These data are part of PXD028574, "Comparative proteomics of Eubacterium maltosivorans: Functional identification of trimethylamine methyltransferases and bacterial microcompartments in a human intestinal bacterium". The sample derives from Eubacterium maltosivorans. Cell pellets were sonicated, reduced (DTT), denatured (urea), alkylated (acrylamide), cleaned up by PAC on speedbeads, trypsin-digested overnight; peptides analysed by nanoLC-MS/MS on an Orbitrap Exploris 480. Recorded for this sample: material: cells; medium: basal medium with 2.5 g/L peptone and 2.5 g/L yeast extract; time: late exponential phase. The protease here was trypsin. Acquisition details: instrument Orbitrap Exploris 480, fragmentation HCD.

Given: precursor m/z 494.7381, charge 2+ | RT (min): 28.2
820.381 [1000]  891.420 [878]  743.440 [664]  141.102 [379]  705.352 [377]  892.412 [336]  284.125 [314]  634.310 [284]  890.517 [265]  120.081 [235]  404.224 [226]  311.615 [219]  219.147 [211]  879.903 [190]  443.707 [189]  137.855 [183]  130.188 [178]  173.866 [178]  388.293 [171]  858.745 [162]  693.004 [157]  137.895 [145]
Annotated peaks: y3 +TQR 404.224, y5 +TE 634.310, y6 +A 705.352, y7 +D 820.381, y8 +A 891.420, b3 +PAD 284.125, a2 141.102
Sequence: PADATETQR (99%)
Modifications: none
Monoisotopic mass: 987.4621 Da
Precursor error: -0.5 ppm
Protein: Transketolase (CPZ25_010840, A0A4P9CAR2)
Residues: 138-146
Taxon: Eubacterium maltosivorans
Order not shown by the fragments: T5-E6, T7-R9